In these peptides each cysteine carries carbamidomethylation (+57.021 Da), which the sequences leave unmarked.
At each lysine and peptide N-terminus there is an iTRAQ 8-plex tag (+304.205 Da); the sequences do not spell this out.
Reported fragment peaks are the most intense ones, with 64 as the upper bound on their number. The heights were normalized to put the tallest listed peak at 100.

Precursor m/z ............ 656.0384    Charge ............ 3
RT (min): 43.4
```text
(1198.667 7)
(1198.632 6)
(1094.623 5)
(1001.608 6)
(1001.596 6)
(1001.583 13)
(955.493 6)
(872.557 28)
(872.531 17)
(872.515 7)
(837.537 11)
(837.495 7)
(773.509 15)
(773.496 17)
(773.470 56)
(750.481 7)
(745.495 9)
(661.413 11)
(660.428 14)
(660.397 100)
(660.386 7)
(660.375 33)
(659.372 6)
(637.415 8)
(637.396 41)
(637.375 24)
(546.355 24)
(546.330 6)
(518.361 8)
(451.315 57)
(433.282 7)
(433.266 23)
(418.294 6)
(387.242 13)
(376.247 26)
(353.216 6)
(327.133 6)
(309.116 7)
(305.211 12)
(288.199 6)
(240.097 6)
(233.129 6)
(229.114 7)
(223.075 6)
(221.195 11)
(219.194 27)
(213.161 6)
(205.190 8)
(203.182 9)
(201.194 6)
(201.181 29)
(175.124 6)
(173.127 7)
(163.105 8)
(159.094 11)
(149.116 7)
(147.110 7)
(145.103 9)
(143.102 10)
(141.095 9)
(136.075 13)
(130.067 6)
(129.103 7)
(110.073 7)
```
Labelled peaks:
mz,ion
159.094,Imm-W
213.161,int(IV)
305.211,cleaved tag
376.247,b1
433.266,b2
451.315,y1
518.361,a3
546.355,b3
637.396,y2
660.397,b4
750.481,y3
773.470,b5
872.557,b6
1001.596,b7
1094.623,y6
1198.667,b9-H2O
Likeliest peptide: AGLNIVEQSLWK
Estimated confidence: 99%
Other contenders: nothing close
Mods: only the fixed ones
Elemental formula: C76[13C]14H148N22[15N]2O24
Precursor mass error: -29.2 ppm
Matched intensity: 46%
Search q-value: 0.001

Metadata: Source organism: Arachis hypogaea. Experimental condition: run type: fraction series; material: shell; extract: high-pH reversed-phase peptide fraction; itraq channels: mixed treatment conditions. enzyme=trypsin. Measured on TripleTOF 5600.